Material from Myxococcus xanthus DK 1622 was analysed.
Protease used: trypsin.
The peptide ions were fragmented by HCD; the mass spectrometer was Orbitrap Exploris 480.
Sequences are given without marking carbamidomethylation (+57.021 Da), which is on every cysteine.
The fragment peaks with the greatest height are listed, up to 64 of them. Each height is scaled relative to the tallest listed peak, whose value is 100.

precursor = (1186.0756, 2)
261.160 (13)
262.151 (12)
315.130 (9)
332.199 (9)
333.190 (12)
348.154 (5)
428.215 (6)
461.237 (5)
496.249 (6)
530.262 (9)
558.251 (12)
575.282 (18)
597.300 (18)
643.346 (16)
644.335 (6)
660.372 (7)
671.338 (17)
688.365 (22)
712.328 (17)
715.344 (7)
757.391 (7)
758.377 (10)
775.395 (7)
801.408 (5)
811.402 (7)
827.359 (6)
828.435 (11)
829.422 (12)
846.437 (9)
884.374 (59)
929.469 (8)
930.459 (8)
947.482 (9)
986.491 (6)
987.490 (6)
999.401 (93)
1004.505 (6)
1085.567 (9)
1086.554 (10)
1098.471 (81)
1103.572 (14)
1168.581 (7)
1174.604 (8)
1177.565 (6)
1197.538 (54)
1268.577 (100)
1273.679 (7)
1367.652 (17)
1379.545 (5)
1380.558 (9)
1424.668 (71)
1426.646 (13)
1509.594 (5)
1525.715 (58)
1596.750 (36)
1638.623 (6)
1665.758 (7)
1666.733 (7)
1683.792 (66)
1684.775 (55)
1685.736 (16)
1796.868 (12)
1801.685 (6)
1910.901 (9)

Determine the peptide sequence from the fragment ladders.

With m/z 1186.0756 and charge 2+, the precursor has a neutral mass of 2370.137 Da.

y ladder as read from the C-terminus, with water plus a proton (19.018) as the base:
y2 262.151: +243.133 = a gap that fits D + K, or R + S (order open)
y3 333.190: +71.039 = A
y4 496.249: +163.059 = Y
y5 597.300: +101.051 = T
y6 712.328: +115.028 = D
y7 827.359: +115.031 = D
y8 884.374: +57.015 = G
y9 999.401: +115.027 = perhaps D
y10 1098.471: +99.070 = V
y11 1197.538: +99.067 = V
y12 1268.577: +71.039 = A
y13 1367.652: +99.075 = V
y14 1424.668: +57.016 = G
y15 1525.715: +101.047 = T
y16 1596.750: +71.035 = A
y17 1683.792: +87.042 = S
y18 1796.868: +113.076 = L/I
y19 1910.901: +114.033 = N
From the last y ion up to MH+: 460.24 = a gap, left open

The b-ion series, read from the N-terminus, with a start of 1.007 (one proton):
b2 261.160: +260.153 = a gap that fits F + L/I (order open)
b3 332.199: +71.039 = A
b4 461.237: +129.038 = E
b5 575.282: +114.045 = N
b6 688.365: +113.083 = L/I
b7 775.395: +87.030 = S
b8 846.437: +71.042 = A
b9 947.482: +101.045 = T
b10 1004.505: +57.023 = G
b11 1103.572: +99.067 = V
b12 1174.604: +71.032 = A
b13 1273.679: +99.075 = V

So far the sequence reads (260.153 Da)AENLSATGVAVV(115.027 Da)GDDTYA(243.133 Da), with masses in place of the unread parts. Read L as L or I.

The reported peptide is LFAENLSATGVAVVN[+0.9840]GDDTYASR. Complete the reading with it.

- LF: calculated 260.152, observed 260.153
- N[+0.9840]: calculated 115.027, observed 115.027
- SR: calculated 243.133, observed 243.133
Calculated mass 2370.134 Da; observed 2370.137 Da.

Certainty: very strong
Explained peaks:
y2: 262.151
y3: 333.190
y4: 496.249
y5: 597.300
y6: 712.328
y7: 827.359
y8: 884.374
y9: 999.401
y10: 1098.471
y11: 1197.538
y12: 1268.577
y13: 1367.652
y14: 1424.668
y15: 1525.715
y16: 1596.750
y17: 1683.792
y18: 1796.868
y19: 1910.901
b2: 261.160
b3: 332.199
b4: 461.237
b5: 575.282
b6: 688.365
b7: 775.395
b8: 846.437
b9: 947.482
b10: 1004.505
b11: 1103.572
b12: 1174.604
b13: 1273.679
y17-H2O: 1665.758
b5-NH3: 558.251
b6-NH3: 671.338
b7-H2O: 757.391
b7-NH3: 758.377
b9-H2O: 929.469
b9-NH3: 930.459
b10-H2O: 986.491
b11-H2O: 1085.567
b11-NH3: 1086.554
a6: 660.372
precursor-NH3++: 1177.565
int(AEN): 315.130
int(FAE): 348.154
int(AENL): 428.215
b10-H2O isotope: 987.490